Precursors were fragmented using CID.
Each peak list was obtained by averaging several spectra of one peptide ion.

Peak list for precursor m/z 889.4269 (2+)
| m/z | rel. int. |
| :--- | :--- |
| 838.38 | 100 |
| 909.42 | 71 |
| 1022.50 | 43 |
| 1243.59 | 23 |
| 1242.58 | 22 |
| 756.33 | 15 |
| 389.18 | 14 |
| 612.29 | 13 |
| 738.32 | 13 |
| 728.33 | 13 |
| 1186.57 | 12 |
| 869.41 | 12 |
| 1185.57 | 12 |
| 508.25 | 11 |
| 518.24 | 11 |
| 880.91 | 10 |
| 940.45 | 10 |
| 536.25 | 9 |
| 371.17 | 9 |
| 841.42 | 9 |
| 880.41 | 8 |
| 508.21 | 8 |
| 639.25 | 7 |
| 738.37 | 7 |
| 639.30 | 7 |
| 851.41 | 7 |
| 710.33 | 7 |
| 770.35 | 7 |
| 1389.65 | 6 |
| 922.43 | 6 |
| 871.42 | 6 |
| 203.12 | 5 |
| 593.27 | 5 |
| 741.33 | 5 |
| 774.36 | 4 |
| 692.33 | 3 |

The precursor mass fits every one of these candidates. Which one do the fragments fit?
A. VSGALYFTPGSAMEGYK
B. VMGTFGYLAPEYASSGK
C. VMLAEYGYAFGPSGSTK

B. Totals of matched b and y ions: 1 for A, 15 for B and 3 for C.

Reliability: very high
Assignments: a2 203.12 | b4-H2O 371.17 | b4 389.18 | a5 508.25 | b5-H2O 518.24 | b5 536.25 | b6 593.27 | y6 612.29 | a7 728.33 | b7-H2O 738.32 | y7 741.33 | b7 756.33 | y15++ 774.36 | y8 838.38 | a8 841.42 | b8-H2O 851.41 | b8 869.41 | parent-H2O++ 880.41 | parent-H2O++ iso1 880.91 | y9 909.42 | b9-H2O 922.43 | b9 940.45 | y10 1022.50 | y11 1185.57 | y11 iso1 1186.57 | y12 1242.58 | y12 iso1 1243.59 | y13 1389.65